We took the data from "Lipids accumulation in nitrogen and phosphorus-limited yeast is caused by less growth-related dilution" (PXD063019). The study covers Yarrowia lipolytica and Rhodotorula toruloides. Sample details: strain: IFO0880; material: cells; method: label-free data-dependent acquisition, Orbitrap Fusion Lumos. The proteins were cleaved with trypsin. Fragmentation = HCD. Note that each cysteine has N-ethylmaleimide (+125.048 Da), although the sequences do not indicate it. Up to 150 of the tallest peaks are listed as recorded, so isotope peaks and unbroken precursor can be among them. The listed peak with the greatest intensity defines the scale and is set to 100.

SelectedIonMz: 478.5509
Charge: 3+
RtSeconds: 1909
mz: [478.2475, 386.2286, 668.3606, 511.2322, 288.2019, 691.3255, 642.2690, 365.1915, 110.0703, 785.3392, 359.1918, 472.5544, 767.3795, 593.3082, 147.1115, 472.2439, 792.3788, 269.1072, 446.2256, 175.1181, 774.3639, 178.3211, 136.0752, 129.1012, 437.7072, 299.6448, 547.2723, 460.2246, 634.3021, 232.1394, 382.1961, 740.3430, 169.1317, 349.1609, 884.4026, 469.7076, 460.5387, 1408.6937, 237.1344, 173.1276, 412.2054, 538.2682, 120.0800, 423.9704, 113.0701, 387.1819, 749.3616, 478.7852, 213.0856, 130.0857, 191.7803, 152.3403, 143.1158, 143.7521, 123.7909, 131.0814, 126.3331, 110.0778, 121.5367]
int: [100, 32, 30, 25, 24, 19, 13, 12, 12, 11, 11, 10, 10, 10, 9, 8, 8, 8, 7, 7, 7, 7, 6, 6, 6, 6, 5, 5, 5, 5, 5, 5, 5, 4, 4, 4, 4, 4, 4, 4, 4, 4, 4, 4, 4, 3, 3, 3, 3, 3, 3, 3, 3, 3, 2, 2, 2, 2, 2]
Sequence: HMLEMTGSTSPDK
ID confidence: 99%
Chemical formula: C58H96N16O22S2 | Intensity explained: 29%
Identified fragments: imm(H) 110.0703, y1-H2O 129.1012, y1-NH3 130.0857, y1 147.1115, b2 269.1072, y3 359.1918, b3 382.1961, y4 446.2256, parent-H2O+++ 472.5544, b4 511.2322, y5 547.2723, y6 634.3021, b5 642.2690, y7 691.3255, y8-H2O 774.3639, y8 792.3788